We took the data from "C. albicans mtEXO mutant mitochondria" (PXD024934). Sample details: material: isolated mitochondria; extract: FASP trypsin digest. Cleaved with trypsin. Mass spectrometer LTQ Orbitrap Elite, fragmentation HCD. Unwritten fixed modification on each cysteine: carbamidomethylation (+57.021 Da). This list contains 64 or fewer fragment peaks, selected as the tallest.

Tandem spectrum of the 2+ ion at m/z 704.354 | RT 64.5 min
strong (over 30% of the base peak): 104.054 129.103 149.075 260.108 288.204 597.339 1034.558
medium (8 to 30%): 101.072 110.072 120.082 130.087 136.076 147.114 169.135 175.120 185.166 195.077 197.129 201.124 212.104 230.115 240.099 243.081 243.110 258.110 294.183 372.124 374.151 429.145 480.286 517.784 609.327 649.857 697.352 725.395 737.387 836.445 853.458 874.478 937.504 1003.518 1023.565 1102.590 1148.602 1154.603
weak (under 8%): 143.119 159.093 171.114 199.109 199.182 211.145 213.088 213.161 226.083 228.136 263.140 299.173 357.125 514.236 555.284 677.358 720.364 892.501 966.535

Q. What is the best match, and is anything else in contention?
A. MQNPTVQESVFK
Reliability: 0.99

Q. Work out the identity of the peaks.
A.
147.11,y1
294.18,y2
480.29,y4
609.33,y5
737.39,y6
937.50,y8
1034.56,y9
517.78,y9 2+
1148.60,y10
260.11,b2
374.15,b3
129.10,y1-H2O
130.09,y1-NH3
720.36,y6-NH3
243.08,b2-NH3
357.13,b3-NH3
555.28,internal PTVQE
101.07,imm(Q)
104.05,imm(M)
120.08,imm(F)